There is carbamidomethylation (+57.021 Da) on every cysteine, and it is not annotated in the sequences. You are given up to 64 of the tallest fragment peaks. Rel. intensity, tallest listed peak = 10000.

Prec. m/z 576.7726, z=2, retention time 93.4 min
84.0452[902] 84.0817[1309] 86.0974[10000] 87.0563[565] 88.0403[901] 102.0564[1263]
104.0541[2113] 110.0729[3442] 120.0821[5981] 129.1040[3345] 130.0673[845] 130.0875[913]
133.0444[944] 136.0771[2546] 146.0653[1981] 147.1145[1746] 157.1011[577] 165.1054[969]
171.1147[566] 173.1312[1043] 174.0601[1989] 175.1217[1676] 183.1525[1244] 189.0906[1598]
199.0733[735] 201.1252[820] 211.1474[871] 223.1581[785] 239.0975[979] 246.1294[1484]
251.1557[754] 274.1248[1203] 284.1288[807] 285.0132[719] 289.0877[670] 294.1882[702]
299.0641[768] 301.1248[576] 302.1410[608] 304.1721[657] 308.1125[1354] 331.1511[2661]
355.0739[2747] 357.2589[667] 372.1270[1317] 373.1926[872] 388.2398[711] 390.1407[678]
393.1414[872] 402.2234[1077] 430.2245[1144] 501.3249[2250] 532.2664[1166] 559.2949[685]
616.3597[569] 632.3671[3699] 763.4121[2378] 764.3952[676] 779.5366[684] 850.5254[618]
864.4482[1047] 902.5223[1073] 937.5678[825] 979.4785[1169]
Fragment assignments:
175.1217,y1 +R
388.2398,y3 +NV
501.3249,y4 +L
632.3671,y5 +M
763.4121,y6 +M
864.4482,y7 +T
979.4785,y8 +D
174.0601,b1 +[+42.0106]-M
289.0877,b2 +D
390.1407,b3 +T
372.1270,b3-H2O
146.0653,a1
86.0974,imm L/I
87.0563,imm N
88.0403,imm D
104.0541,imm M
Putative peptide: [+42.0106]-MDTMMLNVR, 99%
Share of listed intensity explained: 36%

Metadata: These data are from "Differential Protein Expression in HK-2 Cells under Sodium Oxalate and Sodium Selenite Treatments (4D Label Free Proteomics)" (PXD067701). Organism of origin: Homo sapiens. Sample details: strain: HK-2; material: cells. The peptides come from proteins digested with trypsin. The spectra come from Q Exactive, and fragmentation was by HCD.